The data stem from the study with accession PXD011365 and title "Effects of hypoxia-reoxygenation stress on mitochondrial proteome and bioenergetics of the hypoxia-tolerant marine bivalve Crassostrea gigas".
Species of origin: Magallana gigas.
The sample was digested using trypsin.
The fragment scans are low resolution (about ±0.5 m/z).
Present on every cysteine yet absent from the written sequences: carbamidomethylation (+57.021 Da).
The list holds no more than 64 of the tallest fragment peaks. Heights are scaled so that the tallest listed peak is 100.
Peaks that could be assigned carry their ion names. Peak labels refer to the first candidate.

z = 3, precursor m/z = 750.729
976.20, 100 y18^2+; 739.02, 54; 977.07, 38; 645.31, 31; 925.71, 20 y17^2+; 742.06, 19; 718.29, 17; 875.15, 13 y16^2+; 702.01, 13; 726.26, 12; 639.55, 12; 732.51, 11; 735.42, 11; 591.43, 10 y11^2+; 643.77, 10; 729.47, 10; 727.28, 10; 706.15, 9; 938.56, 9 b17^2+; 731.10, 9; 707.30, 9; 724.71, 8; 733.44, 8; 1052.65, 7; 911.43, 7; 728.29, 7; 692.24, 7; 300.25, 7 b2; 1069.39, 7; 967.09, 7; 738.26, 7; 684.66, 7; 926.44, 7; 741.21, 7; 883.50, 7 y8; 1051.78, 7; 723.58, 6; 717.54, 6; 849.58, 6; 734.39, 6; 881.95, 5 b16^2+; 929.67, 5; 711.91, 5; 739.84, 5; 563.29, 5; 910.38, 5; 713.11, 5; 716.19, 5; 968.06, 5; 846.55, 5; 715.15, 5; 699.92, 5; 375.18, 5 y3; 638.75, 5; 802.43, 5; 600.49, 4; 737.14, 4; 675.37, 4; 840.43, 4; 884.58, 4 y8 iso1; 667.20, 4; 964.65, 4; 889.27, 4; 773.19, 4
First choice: IWTTGRPQEPNSPINALPMK
Assignment confidence: 99%
Modifications: none
Monoisotopic mass: 2249.1627 Da
Backbone bonds with an ion: 7 of 19